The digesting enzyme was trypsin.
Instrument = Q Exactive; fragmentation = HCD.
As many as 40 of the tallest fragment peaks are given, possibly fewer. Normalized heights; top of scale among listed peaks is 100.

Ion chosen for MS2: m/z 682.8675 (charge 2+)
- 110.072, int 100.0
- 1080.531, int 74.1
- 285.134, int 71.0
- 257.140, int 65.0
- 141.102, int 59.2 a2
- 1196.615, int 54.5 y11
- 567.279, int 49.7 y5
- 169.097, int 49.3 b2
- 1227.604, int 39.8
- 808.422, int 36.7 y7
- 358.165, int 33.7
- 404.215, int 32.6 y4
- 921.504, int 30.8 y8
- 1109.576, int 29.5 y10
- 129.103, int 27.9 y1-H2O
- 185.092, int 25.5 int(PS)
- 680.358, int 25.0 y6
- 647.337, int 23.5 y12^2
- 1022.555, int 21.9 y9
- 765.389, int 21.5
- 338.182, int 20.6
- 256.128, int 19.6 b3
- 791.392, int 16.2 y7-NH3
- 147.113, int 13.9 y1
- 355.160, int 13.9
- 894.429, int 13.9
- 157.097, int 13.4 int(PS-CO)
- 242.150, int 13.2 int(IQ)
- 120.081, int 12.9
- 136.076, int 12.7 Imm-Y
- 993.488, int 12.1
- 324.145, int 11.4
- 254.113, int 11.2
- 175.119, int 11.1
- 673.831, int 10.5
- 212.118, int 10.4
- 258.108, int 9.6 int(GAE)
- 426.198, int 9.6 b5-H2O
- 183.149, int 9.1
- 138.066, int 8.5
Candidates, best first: {"APSSTIQIYGAEK": "fairly high, 90%"}
Chemical formula: C60H97N15O21 | Bonds covered: 10 of 12 | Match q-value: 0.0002 | Protein match: Nucleolar protein 58 (BJF96_g482, A0A2J8EIN3) | Protein positions: 314-326 | Species: Verticillium dahliae | Stretches of unproven order: G10-E12